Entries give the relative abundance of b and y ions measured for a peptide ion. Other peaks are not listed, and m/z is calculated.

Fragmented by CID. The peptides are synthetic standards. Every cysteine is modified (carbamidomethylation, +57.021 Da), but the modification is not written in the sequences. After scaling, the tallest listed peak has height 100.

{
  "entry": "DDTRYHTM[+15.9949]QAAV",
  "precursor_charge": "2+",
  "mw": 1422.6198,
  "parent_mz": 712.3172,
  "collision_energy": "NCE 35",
  "masses": [388.219,488.210,518.711,535.254,582.741,597.290,618.259,636.302,651.273,653.778,773.361,788.332,889.380,936.424,1036.415],
  "heights": [2,3,2,2,19,28,83,5,4,100,3,16,5,2,6],
  "annotation": ["y4","b4","b8^2+","y5","b9^2+","y10^2+","b10^2+","y6","b5","b11^2+","y7","b6","b7","y8","b8"]
}

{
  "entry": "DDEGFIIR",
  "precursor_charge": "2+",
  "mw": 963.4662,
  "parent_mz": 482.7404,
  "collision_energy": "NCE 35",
  "masses": [175.119,231.061,288.203,360.104,367.713,401.287,417.125,425.227,548.355,564.194,605.377,677.278,734.420,790.362],
  "heights": [19,46,52,43,8,100,17,4,30,49,98,27,63,23],
  "annotation": ["y1","b2","y2","b3","y6^2+","y3","b4","y7^2+","y4","b5","y5","b6","y6","b7"]
}

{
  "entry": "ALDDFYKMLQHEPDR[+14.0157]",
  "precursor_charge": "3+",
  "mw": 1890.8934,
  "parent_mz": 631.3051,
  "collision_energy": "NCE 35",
  "masses": [185.128,189.135,300.155,334.162,398.191,401.214,415.182,454.733,520.253,530.257,549.270,562.251,584.301,613.300,665.832,667.316,681.829,725.314,739.366,746.350,794.877,795.374,796.880,852.390,853.409,854.393,908.458,910.935,984.450,1039.499,1097.534,1225.592],
  "heights": [2,3,3,8,1,19,4,3,6,13,2,3,11,15,20,19,7,2,21,24,1,3,26,13,5,100,2,2,3,1,3,4],
  "annotation": ["b2","y1","b3","y5^2+","y6^2+","y3","b4","y7^2+","y8^2+","y4","b9^2+","b5","y9^2+","b10^2+","y10^2+","y5","b11^2+","b6","y11^2+","b12^2+","b13^2+","y6","y12^2+","b14^2+","b7","y13^2+","y7","y14^2+","b8","y8","b9","b10"]
}

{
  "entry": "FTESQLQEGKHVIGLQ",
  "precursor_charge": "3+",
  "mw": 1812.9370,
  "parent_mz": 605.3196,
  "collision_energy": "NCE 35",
  "masses": [249.123,317.182,430.266,490.780,554.809,593.257,666.393,675.380,692.846,706.341,718.896,749.388,777.899,783.418,834.399,963.442],
  "heights": [8,2,2,1,1,12,2,4,3,1,26,6,4,100,43,1],
  "annotation": ["b2","y3","y4","y9^2+","y10^2+","b5","y6","y12^2+","b12^2+","b6","y13^2+","b13^2+","b14^2+","y14^2+","b7","b8"]
}

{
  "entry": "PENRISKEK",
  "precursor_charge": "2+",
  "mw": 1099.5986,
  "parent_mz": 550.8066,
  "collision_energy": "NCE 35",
  "masses": [227.103,276.155,341.146,404.250,413.233,437.759,477.754,491.282,497.247,502.280,604.366,610.331,697.363,760.468,825.458,874.510,954.500,1003.553],
  "heights": [11,14,1,8,19,100,69,10,10,8,6,13,13,3,70,15,53,3],
  "annotation": ["b2","y2","b3","y3","b7^2+","y7^2+","b8^2+","y4","b4","y8^2+","y5","b5","b6","y6","b7","y7","b8","y8"]
}

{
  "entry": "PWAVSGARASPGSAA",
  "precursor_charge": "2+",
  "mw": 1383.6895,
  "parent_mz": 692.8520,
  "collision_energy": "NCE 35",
  "masses": [284.139,355.176,402.198,454.245,489.230,492.257,515.767,540.783,541.277,551.286,560.267,569.294,598.298,612.810,644.326,648.328,669.336,716.369,787.406,825.437,844.427,896.474,931.459,983.506,1030.528,1101.565,1137.580,1224.612,1287.644],
  "heights": [36,47,37,27,29,2,2,2,26,1,13,13,8,13,9,50,11,14,11,18,74,44,100,58,47,63,3,1,3],
  "annotation": ["b2","b3","y5","b4","y6","b10^2+","y12^2+","b11^2+","b5","y13^2+","y7","b12^2+","b6","b13^2+","y14^2+","b14^2+","b7","y8","y9","b8","y10","b9","y11","b10","y12","y13","b12","b13","y14"]
}

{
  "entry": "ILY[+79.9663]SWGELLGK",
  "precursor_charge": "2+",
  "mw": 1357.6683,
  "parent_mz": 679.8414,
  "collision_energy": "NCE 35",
  "masses": [204.134,227.175,280.176,317.218,401.727,430.302,445.243,470.205,557.237,559.345,566.757,616.366,623.299,743.316,800.338,802.446,889.478,929.380,1042.464,1132.507,1155.549,1212.570,1245.592],
  "heights": [6,15,2,8,2,22,2,44,21,19,12,47,58,4,5,23,46,14,12,100,21,13,4],
  "annotation": ["y2","b2","y5^2+","y3","y7^2+","y4","y8^2+","b3","b4","y5","y9^2+","y6","y10^2+","b5","b6","y7","y8","b7","b8","y9","b9","b10","y10"]
}

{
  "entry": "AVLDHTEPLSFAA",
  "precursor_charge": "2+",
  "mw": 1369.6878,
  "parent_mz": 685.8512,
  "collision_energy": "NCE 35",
  "masses": [308.160,395.193,532.275,600.798,605.329,637.330,641.327,650.333,766.373,976.510,1063.542,1210.610],
  "heights": [3,2,3,2,34,2,100,1,20,10,10,6],
  "annotation": ["y3","y4","b10^2+","y11^2+","y6","b6","b12^2+","y12^2+","b7","b9","b10","b11"]
}

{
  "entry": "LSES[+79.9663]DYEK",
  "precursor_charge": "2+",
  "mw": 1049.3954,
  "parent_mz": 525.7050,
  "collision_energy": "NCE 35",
  "masses": [201.123,276.155,277.626,330.166,361.126,425.647,439.219,469.163,497.164,554.246,612.191,721.244,775.255,850.287,904.297,937.319],
  "heights": [58,17,2,7,1,21,52,34,32,18,20,44,10,72,22,100],
  "annotation": ["b2","y2","y4^2+","b3","y5^2+","y6^2+","y3","y7^2+","b4","y4","b5","y5","b6","y6","b7","y7"]
}

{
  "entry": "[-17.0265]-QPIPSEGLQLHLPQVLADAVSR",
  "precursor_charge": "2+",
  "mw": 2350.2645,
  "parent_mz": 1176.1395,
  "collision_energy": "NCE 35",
  "masses": [432.257,506.261,547.283,618.321,692.325,731.405,805.409,830.473,858.991,923.513,958.532,1015.555,1046.552,1055.584,1168.668,1183.611,1296.695,1305.727,1418.811,1521.806,1546.870,1620.874,1716.976,1733.958,1804.996,1920.023],
  "heights": [14,1,2,4,4,6,3,4,9,1,3,24,8,100,6,22,34,28,11,2,4,3,2,2,1,6],
  "annotation": ["y4","b5","y5","y6","b7","y7","b8","y8","y16^2+","y17^2+","y9","y19^2+","b10","y10","y11","b11","b12","y12","y13","b14","y14","b15","y16","b16","b17","b18"]
}

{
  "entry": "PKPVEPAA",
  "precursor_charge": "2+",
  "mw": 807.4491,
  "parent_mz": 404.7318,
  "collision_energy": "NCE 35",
  "masses": [161.092,226.155,258.145,324.689,360.208,387.187,422.276,551.319,583.309,648.372,711.404,719.409],
  "heights": [4,25,44,14,100,11,6,36,37,2,3,5],
  "annotation": ["y2","b2","y3","b6^2+","b7^2+","y4","b4","b5","y6","b6","y7","b7"]
}

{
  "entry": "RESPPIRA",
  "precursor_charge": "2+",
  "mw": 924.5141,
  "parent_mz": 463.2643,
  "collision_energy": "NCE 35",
  "masses": [235.622,284.148,286.151,373.183,385.214,418.741,456.293,470.236,553.346,640.378,680.373,769.420],
  "heights": [10,15,25,40,15,100,10,10,35,60,60,30],
  "annotation": ["b4^2+","b5^2+","b2","b3","y7^2+","b7^2+","y4","b4","y5","y6","b6","y7"]
}